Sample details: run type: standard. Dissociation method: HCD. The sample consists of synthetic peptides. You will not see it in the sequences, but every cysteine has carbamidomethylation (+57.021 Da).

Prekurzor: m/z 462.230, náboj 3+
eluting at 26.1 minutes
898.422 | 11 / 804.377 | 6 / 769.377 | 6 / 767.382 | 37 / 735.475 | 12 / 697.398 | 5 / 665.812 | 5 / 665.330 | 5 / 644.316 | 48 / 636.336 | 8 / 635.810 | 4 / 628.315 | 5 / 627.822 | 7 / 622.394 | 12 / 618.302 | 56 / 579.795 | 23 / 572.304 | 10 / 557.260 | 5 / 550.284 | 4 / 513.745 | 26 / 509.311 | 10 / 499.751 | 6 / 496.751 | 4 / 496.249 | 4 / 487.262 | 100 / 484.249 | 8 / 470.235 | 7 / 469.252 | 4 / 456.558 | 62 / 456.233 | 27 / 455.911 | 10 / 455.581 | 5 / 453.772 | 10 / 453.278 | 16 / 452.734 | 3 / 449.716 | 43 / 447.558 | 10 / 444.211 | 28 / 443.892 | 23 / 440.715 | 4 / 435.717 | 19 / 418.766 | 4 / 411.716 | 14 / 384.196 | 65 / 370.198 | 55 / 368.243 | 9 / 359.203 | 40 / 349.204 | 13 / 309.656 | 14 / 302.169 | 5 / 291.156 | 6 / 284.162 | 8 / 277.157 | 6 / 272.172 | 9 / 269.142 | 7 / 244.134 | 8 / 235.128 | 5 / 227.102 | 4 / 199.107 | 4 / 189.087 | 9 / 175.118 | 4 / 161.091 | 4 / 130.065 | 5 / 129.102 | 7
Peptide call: PERTPWMQSPR [99%]
Mods: none
Monoisotopic mass: 1383.6718 Da
Matched intensity: 60%
Backbone bonds with an ion: 9 of 10
Peak labels:
175.118 → y(1)
199.107 → a(2)
227.102 → b(2)
235.128 → y(4)-H2O 2+
244.134 → y(4) 2+
272.172 → y(2)
291.156 → b(5) 2+
309.656 → y(5) 2+
359.203 → y(3)
384.196 → b(6) 2+
440.715 → b(7)-H2O 2+
449.716 → b(7) 2+
456.558 → precursor-NH3 3+
469.252 → y(4)-H2O
470.235 → y(4)-NH3
484.249 → b(4)
487.262 → y(4)
513.745 → b(8) 2+
557.260 → b(9) 2+
579.795 → y(9) 2+
618.302 → y(5)
644.316 → y(10) 2+
767.382 → b(6)
804.377 → y(6)
898.422 → b(7)